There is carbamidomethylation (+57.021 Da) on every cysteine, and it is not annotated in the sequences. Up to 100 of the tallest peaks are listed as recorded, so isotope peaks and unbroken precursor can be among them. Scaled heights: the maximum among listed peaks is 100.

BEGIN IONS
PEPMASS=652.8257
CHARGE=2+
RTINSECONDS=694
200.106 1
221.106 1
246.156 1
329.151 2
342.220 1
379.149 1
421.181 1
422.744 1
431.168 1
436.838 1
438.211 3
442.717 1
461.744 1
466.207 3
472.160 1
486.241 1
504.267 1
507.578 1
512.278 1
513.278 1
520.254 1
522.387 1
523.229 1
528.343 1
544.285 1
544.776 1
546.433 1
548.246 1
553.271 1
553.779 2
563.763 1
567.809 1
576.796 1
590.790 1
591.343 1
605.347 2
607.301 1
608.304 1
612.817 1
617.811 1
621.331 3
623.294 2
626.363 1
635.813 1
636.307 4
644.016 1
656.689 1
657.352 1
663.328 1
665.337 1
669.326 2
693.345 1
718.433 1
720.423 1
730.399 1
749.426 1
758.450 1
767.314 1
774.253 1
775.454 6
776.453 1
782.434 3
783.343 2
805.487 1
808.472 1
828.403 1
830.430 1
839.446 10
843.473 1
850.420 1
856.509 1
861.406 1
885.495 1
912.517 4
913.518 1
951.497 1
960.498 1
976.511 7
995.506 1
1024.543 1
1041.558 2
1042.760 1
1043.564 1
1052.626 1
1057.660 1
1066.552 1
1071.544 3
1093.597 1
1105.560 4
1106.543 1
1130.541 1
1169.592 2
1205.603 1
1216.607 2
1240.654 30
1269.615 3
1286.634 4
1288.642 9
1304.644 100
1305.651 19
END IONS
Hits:
  AQEHGLM[Oxidation]YIAR	very strong, 99%
Mods: oxidation on M7
Monoisotopic mass: 1303.6343 Da
Explained intensity: 63%
Backbone bonds with an ion: 8 of 10
Peak labels:
  200.106 b2+
  246.156 y2+
  329.151 b3+
  342.220 y3-NH3+
  438.211 a4+
  466.207 b4+
  523.229 b5+
  544.776 y9-NH3++
  553.271 y9++
  605.347 y5-CH4SO+
  636.307 b6+
  669.326 y5+
  775.454 y7-CH4SO+
  776.453 y7-CH4SO+ 13C
  782.434 y6+
  783.343 b7+
  839.446 y7+
  976.511 y8+
  1041.558 y9-CH4SO+
  1105.560 y9+
  1130.541 b10+
  1304.644 p+
  1305.651 p+ 13C

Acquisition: The biological material was derived from Phytophthora nicotianae. Digestion was done with trypsin. Instrument: timsTOF Pro.